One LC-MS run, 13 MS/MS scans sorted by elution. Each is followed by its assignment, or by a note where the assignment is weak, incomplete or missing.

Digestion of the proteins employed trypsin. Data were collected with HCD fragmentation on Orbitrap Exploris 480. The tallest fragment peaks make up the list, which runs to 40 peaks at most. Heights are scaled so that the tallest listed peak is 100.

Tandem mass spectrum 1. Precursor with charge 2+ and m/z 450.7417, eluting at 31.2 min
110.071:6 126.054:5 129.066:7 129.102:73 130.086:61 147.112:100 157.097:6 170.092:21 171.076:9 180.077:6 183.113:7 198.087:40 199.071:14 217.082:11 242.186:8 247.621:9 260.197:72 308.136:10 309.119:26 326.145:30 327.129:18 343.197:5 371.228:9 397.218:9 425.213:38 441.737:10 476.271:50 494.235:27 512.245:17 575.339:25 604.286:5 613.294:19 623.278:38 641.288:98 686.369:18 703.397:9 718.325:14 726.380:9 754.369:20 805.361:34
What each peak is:
- y1 +K, 147.112
- y2 +L, 260.197
- y4 +SE, 476.271
- y5 +V, 575.339
- y6 +Q, 703.397
- b2 +QS[-18.0106], 198.087
- b3 +Q, 326.145
- b4 +V, 425.213
- b5 +S, 512.245
- b6 +E, 641.288
- b7 +L, 754.369
- y1-H2O, 129.102
- y1-NH3, 130.086
- y2-H2O, 242.186
- y3-H2O, 371.228
- y6-NH3, 686.369
- y6-H2O^2, 343.197
- b2-H2O, 180.077
- b3-H2O, 308.136
- b3-NH3, 309.119
- b5-H2O, 494.235
- b6-H2O, 623.278
- a2, 170.092
- a4, 397.218
- a6, 613.294
- a7, 726.380
- p-H2O^2, 441.737
- internal SE-H2O, 199.071
- internal SE, 217.082
Shortlist: {"QS[-18.0106]QVSELK": "90%"}
PTMs: dehydration on S2; Monoisotopic mass: 899.4712 Da; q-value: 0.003

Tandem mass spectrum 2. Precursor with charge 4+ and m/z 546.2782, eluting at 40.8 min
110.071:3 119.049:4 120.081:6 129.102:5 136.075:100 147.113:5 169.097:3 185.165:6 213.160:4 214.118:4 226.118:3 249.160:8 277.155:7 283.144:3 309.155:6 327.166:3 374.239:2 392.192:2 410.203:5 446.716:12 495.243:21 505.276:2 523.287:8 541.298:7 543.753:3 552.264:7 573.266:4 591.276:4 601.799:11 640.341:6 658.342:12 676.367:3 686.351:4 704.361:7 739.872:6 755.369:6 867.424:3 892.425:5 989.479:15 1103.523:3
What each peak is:
- y1 +K, 147.113
- y3 +NL, 374.239
- y5 +HQ[+0.9840], 640.341
- y5^3, 214.118
- y6 +D, 755.369
- y7 +H, 892.425
- y7^2, 446.716
- y8 +P, 989.479
- y8^2, 495.243
- y9 +N, 1103.523
- y9^2, 552.264
- y10^2 +V, 601.799
- y11^2 +L, 658.342
- y12^2 +Y, 739.872
- b6, 541.298
- b7 +Y, 704.361
- b8 +Y, 867.424
- y1-H2O, 129.102
- y9-NH3^2, 543.753
- b6-H2O, 523.287
- b7-H2O, 686.351
- a7, 676.367
- internal PA, 169.097
- internal LV-CO, 185.165
- internal LV, 213.160
- internal PAG, 226.118
- internal YL-CO, 249.160
- internal YL, 277.155
- internal PAGT, 327.166
- internal PAGTTY, 591.276
- H immonium, 110.071
- Y immonium, 136.075
Shortlist: {"IPAGTTYYLVNPHDHQ[+0.9840]NLK": "85%", "IPAGTTYYLVNPHDHQN[+0.9840]LK": "15%"}
The fragments leave the site open.
PTMs: deamidation on Q16; Monoisotopic mass: 2181.0855 Da; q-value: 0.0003

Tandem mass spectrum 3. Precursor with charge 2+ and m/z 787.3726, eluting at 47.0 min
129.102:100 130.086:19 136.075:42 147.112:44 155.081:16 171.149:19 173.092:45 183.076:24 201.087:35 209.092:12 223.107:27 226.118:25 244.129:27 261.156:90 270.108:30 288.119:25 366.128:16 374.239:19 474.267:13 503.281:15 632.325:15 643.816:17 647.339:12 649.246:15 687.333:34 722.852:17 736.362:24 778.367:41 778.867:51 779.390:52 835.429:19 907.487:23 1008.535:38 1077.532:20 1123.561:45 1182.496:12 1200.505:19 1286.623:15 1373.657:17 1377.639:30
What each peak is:
- y1 +K, 147.112
- y2 +N, 261.156
- y3 +I, 374.239
- y4 +E, 503.281
- y5 +E, 632.325
- y6 +F, 779.390
- y7 +K, 907.487
- y8 +T, 1008.535
- y9 +D, 1123.561
- y10 +Y, 1286.623
- y10^2, 643.816
- y11 +S, 1373.657
- y11^2, 687.333
- y12^2 +A, 722.852
- b2 +EA, 201.087
- b3 +S, 288.119
- b10, 1200.505
- y1-H2O, 129.102
- y1-NH3, 130.086
- y2-NH3, 244.129
- b2-H2O, 183.076
- b3-H2O, 270.108
- b6-H2O, 649.246
- b10-H2O, 1182.496
- a2, 173.092
- p-H2O^2, 778.367
- internal SYD, 366.128
- Y immonium, 136.075
- p-H2O^2 iso1, 778.867
Shortlist: {"EASYDTKFEEINK": "99%"}
PTMs: none; Monoisotopic mass: 1572.7308 Da; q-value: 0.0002

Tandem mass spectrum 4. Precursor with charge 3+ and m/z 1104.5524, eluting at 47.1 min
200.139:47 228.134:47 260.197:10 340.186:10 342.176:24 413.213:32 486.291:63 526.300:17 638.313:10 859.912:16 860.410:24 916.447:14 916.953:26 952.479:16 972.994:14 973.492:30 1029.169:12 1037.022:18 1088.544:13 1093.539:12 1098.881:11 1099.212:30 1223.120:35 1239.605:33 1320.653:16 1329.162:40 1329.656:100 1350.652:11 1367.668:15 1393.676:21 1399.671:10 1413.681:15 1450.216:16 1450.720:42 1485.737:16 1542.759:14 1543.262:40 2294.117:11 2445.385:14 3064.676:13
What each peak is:
- y2 +LK, 260.197
- y4 +PE, 486.291
- y8, 952.479
- y10 +TW, 1239.605
- y11 +Q, 1367.668
- y21^2, 1223.120
- y23^2 +PD, 1329.162
- y24^2 +E, 1393.676
- y25^2 +L, 1450.216
- y26^2 +A, 1485.737
- y27^2 +N, 1542.759
- b2 +NL, 228.134
- b3 +N, 342.176
- b4 +A, 413.213
- b5 +L, 526.300
- b16^2, 859.912
- b17^2 +L, 916.447
- b18^2 +I, 972.994
- b19^2 +Q, 1037.022
- b25^2, 1413.681
- y11-NH3, 1350.652
- y23-NH3^2, 1320.653
- b6-NH3, 638.313
- a2, 200.139
- p-NH3^3, 1098.881
- internal LEP, 340.186
- b16^2 iso1, 860.410
- b17^2 iso1, 916.953
- b18^2 iso1, 973.492
- p-NH3^3 iso1, 1099.212
- y23^2 iso1, 1329.656
- y25^2 iso1, 1450.720
- y27^2 iso1, 1543.262
Shortlist: {"NLNALEPDHRVESEGGLIQTWNSQHPELK": "90%"}
PTMs: none; Monoisotopic mass: 3310.6331 Da; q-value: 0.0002

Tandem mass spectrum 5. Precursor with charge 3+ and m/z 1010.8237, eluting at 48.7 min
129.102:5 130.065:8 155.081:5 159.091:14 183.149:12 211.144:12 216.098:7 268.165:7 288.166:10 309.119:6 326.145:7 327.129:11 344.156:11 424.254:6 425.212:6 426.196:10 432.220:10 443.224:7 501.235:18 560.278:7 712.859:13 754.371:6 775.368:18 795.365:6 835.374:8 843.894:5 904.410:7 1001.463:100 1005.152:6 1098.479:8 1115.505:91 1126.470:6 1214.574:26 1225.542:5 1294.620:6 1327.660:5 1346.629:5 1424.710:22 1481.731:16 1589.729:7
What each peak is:
- y2 +P[+15.9949]R, 288.166
- y4 +GS, 432.220
- y5 +Q, 560.278
- y7 +SQ, 775.368
- y8 +E, 904.410
- y9 +P, 1001.463
- y9^2, 501.235
- y10 +N, 1115.505
- y11 +V, 1214.574
- y12 +L, 1327.660
- y13 +P, 1424.710
- y13^2, 712.859
- y14 +G, 1481.731
- y23^2, 1294.620
- b2 +QS, 216.098
- b3 +Q, 344.156
- b4 +V, 443.224
- y10-NH3, 1098.479
- b3-H2O, 326.145
- b3-NH3, 327.129
- b4-H2O, 425.212
- b4-NH3, 426.196
- b7-H2O, 754.371
- b12-NH3, 1346.629
- b14-NH3, 1589.729
- b14-NH3^2, 795.365
- b15-NH3^2, 843.894
- p-NH3^3, 1005.152
- internal GP, 155.081
- internal PL-CO, 183.149
- internal PL, 211.144
- internal GPL, 268.165
- internal PLVN, 424.254
- W immonium, 159.091
Shortlist: {"QSQVSELKYEGNWGPLVNPESQQGSP[+15.9949]R": "75%"}

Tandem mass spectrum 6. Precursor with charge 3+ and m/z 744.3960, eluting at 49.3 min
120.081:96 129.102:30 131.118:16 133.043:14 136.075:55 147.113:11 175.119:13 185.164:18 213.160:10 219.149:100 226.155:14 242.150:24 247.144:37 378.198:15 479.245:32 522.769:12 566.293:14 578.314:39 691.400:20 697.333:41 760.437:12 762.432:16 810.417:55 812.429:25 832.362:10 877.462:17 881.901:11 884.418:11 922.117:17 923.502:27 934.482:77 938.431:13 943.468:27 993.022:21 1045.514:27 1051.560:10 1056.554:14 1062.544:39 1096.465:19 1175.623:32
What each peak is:
- y1 +K, 147.113
- y4 +SSG, 378.198
- y5 +T, 479.245
- y6 +V, 578.314
- y7 +I, 691.400
- y8 +A, 762.432
- y9 +D, 877.462
- y10 +G, 934.482
- y11 +Q, 1062.544
- y12 +L, 1175.623
- y19^2, 993.022
- b2 +FV, 247.144
- b7, 812.429
- b8 +M, 943.468
- b9 +I, 1056.554
- y1-H2O, 129.102
- y11-NH3, 1045.514
- y11-H2O^2, 522.769
- a2, 219.149
- internal IV-CO, 185.164
- internal IV, 213.160
- internal PK, 226.155
- internal LQ, 242.150
- internal PKQPN[+0.9840], 566.293
- internal PKQPN[+0.9840]M, 697.333
- F immonium, 120.081
Shortlist: {"FVPKQPN[+0.9840]MILQGDAIVTSSGK": "80%", "FVPKQ[+0.9840]PNMILQGDAIVTSSGK": "20%"}
The fragments leave the site open.

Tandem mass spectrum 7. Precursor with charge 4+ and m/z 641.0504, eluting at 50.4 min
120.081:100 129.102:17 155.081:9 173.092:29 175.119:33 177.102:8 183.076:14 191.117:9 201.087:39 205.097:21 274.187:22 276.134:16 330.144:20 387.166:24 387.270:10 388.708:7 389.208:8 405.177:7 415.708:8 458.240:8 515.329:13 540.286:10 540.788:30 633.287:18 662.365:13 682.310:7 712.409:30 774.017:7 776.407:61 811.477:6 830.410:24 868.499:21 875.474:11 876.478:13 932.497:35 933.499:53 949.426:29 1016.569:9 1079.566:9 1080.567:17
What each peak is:
- y1 +R, 175.119
- y7, 830.410
- y7^2, 415.708
- y16^2, 949.426
- y16^3, 633.287
- y17^3 +F, 682.310
- y20^3 +GFA, 774.017
- internal GFA, 276.134
- F immonium, 120.081
Shortlist: {"GAIGFAFPGC[+57.0215]PETFEKPQQQSSR with a sodium ion in place of a proton (+21.982 Da); the site is not settled": "40%"}

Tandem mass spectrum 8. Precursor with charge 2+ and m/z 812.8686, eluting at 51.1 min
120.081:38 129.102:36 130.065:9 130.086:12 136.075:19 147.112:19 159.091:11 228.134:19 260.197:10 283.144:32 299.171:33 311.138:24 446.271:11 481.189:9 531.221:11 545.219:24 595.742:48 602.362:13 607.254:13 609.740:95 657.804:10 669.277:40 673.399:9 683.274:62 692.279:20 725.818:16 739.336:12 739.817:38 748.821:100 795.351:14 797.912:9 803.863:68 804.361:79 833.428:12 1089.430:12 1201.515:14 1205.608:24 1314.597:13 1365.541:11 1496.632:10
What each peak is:
- y1 +K, 147.112
- y2 +L, 260.197
- y10, 1201.515
- y11 +L, 1314.597
- y11^2, 657.804
- y12^2 +Y, 739.336
- b2 +FY, 311.138
- b9, 1089.430
- b11 +EF, 1365.541
- y1-H2O, 129.102
- y1-NH3, 130.086
- a2, 283.144
- p-H2O^2, 803.863
- p-NH3^2, 804.361
- F immonium, 120.081
- Y immonium, 136.075
Shortlist: {"FYLAGNQEQEFLK with a calcium ion in place of two protons (+37.947 Da); the site is not settled": "90%"}

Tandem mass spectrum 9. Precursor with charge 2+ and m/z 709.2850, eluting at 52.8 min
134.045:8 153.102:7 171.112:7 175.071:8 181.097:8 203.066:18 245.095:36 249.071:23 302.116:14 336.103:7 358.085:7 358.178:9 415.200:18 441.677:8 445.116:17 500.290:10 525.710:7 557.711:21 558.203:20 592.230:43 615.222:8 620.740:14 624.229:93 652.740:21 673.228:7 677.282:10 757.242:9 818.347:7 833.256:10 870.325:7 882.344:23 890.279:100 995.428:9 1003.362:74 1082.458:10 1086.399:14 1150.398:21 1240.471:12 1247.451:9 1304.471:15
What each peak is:
- y1 +D, 134.045
- y2 +D, 249.071
- y3 +S, 336.103
- y6 +D[+21.9819]LS, 673.228
- y7 +C[+57.0215], 833.256
- y8 +G, 890.279
- y9 +I, 1003.362
- y10 +M[+15.9949], 1150.398
- y11 +P, 1247.451
- y12 +G, 1304.471
- b2 +LG, 171.112
- b4 +PM[+15.9949], 415.200
- b8, 882.344
- b9 +L, 995.428
- b10 +S, 1082.458
- y10-CH4SO, 1086.399
- y12-CH4SO, 1240.471
- b2-H2O, 153.102
- b8-CH4SO, 818.347
- p-CH4SO^2, 677.282
- internal SS, 175.071
- internal SD, 203.066
- internal PM[+15.9949], 245.095
- internal GPM[+15.9949], 302.116
- internal PM[+15.9949]I, 358.178
Shortlist: {"LGPM[+15.9949]IGC[+57.0215]DLSSDD + a sodium ion in place of a proton (+21.982 Da) (site open)": "85%", "LGP[+15.9949]MIGC[+57.0215]DLSSDD plus a sodium ion in place of a proton (+21.982 Da), site not determined": "5%"}
The fragments leave the site open.

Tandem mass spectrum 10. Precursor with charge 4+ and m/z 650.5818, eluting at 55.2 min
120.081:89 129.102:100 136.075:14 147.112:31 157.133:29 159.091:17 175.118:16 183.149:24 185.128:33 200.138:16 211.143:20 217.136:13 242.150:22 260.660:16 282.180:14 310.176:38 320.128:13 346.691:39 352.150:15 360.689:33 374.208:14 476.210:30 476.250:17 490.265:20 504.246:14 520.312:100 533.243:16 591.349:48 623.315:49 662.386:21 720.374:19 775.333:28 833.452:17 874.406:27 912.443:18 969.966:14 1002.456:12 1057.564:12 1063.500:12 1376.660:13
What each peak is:
- y1 +K, 147.112
- y2 +Y, 310.176
- y4 +PL, 520.312
- y4^2, 260.660
- y5 +A, 591.349
- y6 +A, 662.386
- y10, 1063.500
- y13 +VDV, 1376.660
- b4, 476.250
- b5 +F, 623.315
- b6 +P, 720.374
- b6^2, 360.689
- b7 +I, 833.452
- b16^2, 912.443
- y1-H2O, 129.102
- internal PI-CO, 183.149
- internal KA, 200.138
- internal PI, 211.143
- internal APL, 282.180
- internal PLY, 374.208
- internal FDKV, 490.265
- F immonium, 120.081
- Y immonium, 136.075
Shortlist: {"FKAEFPIFDKVDVN[+0.9840]GDNAAPLYK": "90%"}
PTMs: deamidation on N14; Monoisotopic mass: 2598.3006 Da; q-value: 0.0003

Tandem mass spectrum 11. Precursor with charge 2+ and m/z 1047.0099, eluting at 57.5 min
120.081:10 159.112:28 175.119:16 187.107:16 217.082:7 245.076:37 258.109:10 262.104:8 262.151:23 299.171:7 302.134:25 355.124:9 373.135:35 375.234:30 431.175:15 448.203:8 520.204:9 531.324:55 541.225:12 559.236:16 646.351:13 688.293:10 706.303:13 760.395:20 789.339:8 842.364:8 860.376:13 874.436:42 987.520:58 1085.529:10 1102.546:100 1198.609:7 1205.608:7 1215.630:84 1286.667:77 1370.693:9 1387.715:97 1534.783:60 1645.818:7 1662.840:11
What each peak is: no assignments
Shortlist: none found

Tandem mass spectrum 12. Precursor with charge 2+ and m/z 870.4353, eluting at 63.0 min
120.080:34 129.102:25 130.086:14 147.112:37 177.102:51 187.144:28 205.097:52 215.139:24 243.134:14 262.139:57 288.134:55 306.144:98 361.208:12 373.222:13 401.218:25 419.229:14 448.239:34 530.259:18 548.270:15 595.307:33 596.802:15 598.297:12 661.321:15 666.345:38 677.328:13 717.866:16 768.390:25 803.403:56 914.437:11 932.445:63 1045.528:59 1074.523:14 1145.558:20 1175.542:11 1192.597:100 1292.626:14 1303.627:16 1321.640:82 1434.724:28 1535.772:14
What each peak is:
- y1 +K, 147.112
- y2 +D, 262.139
- y3 +V, 361.208
- y4 +S, 448.239
- y5 +F, 595.307
- y6 +A, 666.345
- y7 +H, 803.403
- y8 +E, 932.445
- y9 +L, 1045.528
- y10 +F, 1192.597
- y10^2, 596.802
- y11 +E, 1321.640
- y11^2, 661.321
- y12 +L, 1434.724
- y12^2, 717.866
- y13 +T, 1535.772
- y13^2, 768.390
- b2 +GF, 205.097
- b3 +T, 306.144
- b4 +L, 419.229
- b5 +E, 548.270
- b9, 1074.523
- b10 +A, 1145.558
- b11 +F, 1292.626
- y1-H2O, 129.102
- y1-NH3, 130.086
- y8-H2O, 914.437
- y11-H2O, 1303.627
- b3-H2O, 288.134
- b4-H2O, 401.218
- b5-H2O, 530.259
- b6-H2O, 677.328
- a2, 177.102
- internal TL-CO, 187.144
- internal TL, 215.139
- internal LE, 243.134
- F immonium, 120.080
Shortlist: {"GFTLEFLEHAFSVDK": "99%"}
PTMs: none; Monoisotopic mass: 1738.8566 Da; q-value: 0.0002

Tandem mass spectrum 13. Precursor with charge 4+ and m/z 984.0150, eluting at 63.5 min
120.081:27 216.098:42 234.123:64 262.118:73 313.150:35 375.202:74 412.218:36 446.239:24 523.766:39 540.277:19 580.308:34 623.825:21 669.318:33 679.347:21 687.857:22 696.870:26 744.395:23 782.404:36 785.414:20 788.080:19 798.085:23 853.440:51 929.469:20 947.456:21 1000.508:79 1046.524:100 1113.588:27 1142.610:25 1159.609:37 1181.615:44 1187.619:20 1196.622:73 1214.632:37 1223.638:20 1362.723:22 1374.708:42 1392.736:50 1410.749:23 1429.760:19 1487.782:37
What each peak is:
- y21^2, 1223.638
- b2 +NF, 262.118
- b3 +L, 375.202
- b4 +A, 446.239
- b9, 947.456
- b10 +V, 1046.524
- b10^2, 523.766
- b11 +I, 1159.609
- b11^2, 580.308
- b12^2 +S, 623.825
- b13 +Q, 1374.708
- b13^2, 687.857
- b14 +I, 1487.782
- b14^2, 744.395
- y21-H2O^2, 1214.632
- b13-NH3^2, 679.347
- a2, 234.123
- internal SQ, 216.098
- internal PSQ, 313.150
- internal PSQV, 412.218
- internal PSQVQ, 540.277
- internal PSQVQE, 669.318
- F immonium, 120.081
Shortlist: {"NFLAGSKDNVISQIPSQVQELAFPGSAK[+162.0528]DIENLIK": "35%"}